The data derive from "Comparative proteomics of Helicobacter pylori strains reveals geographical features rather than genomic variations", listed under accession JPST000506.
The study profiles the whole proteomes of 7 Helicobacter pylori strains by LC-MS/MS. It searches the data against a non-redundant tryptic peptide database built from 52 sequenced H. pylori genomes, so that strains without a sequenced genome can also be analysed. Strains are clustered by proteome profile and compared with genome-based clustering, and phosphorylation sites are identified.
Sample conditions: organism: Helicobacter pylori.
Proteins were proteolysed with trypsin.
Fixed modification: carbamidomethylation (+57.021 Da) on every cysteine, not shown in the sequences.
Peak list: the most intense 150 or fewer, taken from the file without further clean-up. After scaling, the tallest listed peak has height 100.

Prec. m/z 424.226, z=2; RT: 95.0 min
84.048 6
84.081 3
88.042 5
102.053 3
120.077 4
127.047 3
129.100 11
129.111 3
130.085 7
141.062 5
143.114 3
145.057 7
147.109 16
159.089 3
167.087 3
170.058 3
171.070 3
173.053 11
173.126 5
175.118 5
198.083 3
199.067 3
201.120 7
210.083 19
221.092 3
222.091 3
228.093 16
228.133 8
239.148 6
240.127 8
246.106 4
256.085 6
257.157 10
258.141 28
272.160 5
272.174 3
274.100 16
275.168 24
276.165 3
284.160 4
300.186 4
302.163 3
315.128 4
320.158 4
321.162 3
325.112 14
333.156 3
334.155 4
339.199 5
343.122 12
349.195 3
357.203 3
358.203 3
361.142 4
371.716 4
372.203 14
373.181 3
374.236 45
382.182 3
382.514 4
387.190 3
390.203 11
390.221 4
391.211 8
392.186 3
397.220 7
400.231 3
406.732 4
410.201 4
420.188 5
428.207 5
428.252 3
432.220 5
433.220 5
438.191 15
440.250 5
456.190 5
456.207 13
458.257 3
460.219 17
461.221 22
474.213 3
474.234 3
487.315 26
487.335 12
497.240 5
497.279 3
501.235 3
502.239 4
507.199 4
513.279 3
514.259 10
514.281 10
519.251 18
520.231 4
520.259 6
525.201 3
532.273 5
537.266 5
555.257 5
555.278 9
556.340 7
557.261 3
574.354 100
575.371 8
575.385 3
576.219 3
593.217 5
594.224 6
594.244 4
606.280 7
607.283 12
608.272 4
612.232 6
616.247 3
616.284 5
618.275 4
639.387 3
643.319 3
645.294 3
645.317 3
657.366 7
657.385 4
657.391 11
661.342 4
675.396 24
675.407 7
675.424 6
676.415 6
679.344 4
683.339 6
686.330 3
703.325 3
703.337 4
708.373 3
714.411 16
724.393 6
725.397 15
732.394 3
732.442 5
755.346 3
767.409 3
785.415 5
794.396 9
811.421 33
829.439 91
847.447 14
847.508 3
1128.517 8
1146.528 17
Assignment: DGTSLVQK
Assignment confidence: firm, 99%
PTMs: none
Matched intensity: 35%
Bonds covered: 6 of 7
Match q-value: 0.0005
Protein match: Threonine synthase (thrC, O24924)
Species: Helicobacter pylori
Neutral mass: 846.437 Da
Residues the ladder does not order: D1-G2
Interpreted peaks:
* 147.109 = y1
* 275.168 = y2
* 374.236 = y3
* 487.315 = y4
* 574.354 = y5
* 675.407 = y6
* 173.053 = b2
* 274.100 = b3
* 361.142 = b4
* 474.213 = b5
* 129.100 = y1-H2O
* 130.085 = y1-NH3
* 257.157 = y2-H2O
* 258.141 = y2-NH3
* 357.203 = y3-NH3
* 556.340 = y5-H2O
* 657.391 = y6-H2O
* 714.411 = y7-H2O
* 358.203 = y7-NH3(2+)
* 256.085 = b3-H2O
* 343.122 = b4-H2O
* 456.207 = b5-H2O
* 555.278 = b6-H2O
* 683.339 = b7-H2O
* 145.057 = a2
* 246.106 = a3
* 847.447 = precursor
* 300.186 = int SLV
* 84.081 = imm. K-NH3